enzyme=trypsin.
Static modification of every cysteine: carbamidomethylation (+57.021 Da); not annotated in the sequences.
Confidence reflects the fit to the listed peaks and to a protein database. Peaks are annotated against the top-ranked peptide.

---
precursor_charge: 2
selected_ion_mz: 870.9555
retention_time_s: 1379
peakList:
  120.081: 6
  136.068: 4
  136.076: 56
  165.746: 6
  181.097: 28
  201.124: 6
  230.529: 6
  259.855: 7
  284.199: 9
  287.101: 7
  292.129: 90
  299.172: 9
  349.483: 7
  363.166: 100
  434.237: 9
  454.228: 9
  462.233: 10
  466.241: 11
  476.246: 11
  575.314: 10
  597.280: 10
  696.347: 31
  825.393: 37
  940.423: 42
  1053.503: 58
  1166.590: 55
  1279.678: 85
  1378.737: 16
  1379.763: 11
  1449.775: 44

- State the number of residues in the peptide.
  Length: 15 residues.

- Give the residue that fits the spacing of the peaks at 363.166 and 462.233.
  A difference of 99.067 is observed; it matches valine (V), residue mass 99.068.

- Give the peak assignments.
  466.241 (y4), 597.280 (y5 +M), 696.347 (y6 +V), 825.393 (y7 +E), 940.423 (y8 +D), 1053.503 (y9 +L), 1166.590 (y10 +I), 1279.678 (y11 +L), 1378.737 (y12 +V), 1449.775 (y13 +A), 292.129 (b2 +YQ), 363.166 (b3 +A), 462.233 (b4 +V), 575.314 (b5 +L), 434.237 (a4), 299.172 (internal QAV), 120.081 (F immonium), 136.076 (Y immonium)

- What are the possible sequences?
  YQAVLILDEVMSGFR, confident, 99%

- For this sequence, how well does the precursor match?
  The calculated m/z is 870.9531, so the error is +2.8 ppm.

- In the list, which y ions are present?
  y4, y5, y6, y7, y8, y9, y10, y11, y12 and y13.

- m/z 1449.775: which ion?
  The peak at m/z 1449.775 is the ion y13, which here means the last 13 residues (AVLILDEVMSGFR), charge 1+.